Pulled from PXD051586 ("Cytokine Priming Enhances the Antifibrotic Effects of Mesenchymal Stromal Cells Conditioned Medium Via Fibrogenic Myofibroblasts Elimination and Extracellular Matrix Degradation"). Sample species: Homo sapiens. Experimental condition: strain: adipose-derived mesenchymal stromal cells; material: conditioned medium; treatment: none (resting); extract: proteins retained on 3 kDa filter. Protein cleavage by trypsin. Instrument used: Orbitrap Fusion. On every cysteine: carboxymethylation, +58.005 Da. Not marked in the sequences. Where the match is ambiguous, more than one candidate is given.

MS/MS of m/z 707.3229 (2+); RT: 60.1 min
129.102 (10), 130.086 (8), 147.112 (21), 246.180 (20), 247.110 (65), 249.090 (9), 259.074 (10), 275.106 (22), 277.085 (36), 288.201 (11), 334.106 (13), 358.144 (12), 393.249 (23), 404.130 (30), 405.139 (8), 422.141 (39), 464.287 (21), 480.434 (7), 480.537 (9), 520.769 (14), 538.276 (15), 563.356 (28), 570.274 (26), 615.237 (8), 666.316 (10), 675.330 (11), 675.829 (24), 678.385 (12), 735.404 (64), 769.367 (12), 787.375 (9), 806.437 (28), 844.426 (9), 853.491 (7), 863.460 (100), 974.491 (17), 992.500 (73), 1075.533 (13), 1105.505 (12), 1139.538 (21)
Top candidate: CLM[+15.9949]EGAGDVAFVK
Probability correct: 0.99
Runners-up: nothing close
Modified residues: oxidation on M3
Intensity explained: 83%
Bonds covered: 11 of 12
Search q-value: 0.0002
From protein: Serotransferrin (TF, Q29443)
Location: 217-229
Precursor neutral mass: 1412.631 Da
Matched peaks:
129.102: y_1-18
130.086: y_1-17
147.112: y_1
246.180: y_2
247.110: a_2
249.090: int M[+15.9949]E-28
259.074: int M[+15.9949]E-18
275.106: b_2
277.085: int M[+15.9949]E
334.106: int M[+15.9949]EG
358.144: b_3-64
393.249: y_3
404.130: b_3-18
422.141: b_3
464.287: y_4
538.276: y_11-64(2+)
563.356: y_5
570.274: y_11(2+)
678.385: y_6
735.404: y_7
806.437: y_8
863.460: y_9
974.491: y_10-18
992.500: y_10
1075.533: y_11-64
1139.538: y_11